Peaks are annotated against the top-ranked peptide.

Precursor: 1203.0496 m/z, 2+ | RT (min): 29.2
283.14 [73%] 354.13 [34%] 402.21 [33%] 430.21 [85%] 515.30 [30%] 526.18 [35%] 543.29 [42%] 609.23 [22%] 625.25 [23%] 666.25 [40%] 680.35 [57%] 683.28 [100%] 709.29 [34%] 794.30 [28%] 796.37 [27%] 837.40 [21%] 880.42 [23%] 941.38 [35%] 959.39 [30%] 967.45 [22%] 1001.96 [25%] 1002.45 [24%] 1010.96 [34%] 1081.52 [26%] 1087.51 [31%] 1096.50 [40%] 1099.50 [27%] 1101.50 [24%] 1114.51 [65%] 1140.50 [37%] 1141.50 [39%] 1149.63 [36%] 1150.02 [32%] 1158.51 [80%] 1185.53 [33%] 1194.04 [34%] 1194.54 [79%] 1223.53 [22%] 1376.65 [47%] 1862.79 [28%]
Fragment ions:
1223.53	y13
1862.79	y18
283.14	b3 +PGQ
430.21	b4 +F
543.29	b5 +I
680.35	b6 +H
1081.52	b9 +TNW
1376.65	b12 +TGH
796.37	b15^2 +GGT
1101.50	b21^2
880.42	b17-18^2
967.45	b19-18^2
1010.96	b20-18^2
1150.02	b22-17^2
402.21	a4
515.30	a5
1194.04	precursor-18^2
1194.54	precursor-17^2
Best match: PGQFIHTNWTGHGGTVSSSSYNA
P(correct): 0.90
PTMs: none
Theoretical neutral mass: 2404.0832 Da
Intensity explained: 46%
Bond coverage: 9 of 22
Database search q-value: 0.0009
Source protein: 6-phosphogluconate dehydrogenase, decarboxylating (PGD, P52209)
Residues: 461-483
Taxon: Homo sapiens

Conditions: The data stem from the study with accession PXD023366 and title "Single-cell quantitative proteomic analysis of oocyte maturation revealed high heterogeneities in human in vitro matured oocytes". Source species: Homo sapiens. Conditions of this sample: material: oocyte (single cell); time: metaphase II; treatment: in vitro maturation. Proteins were subjected to digestion with trypsin. Fragment spectra were generated by HCD and measured on Q Exactive HF.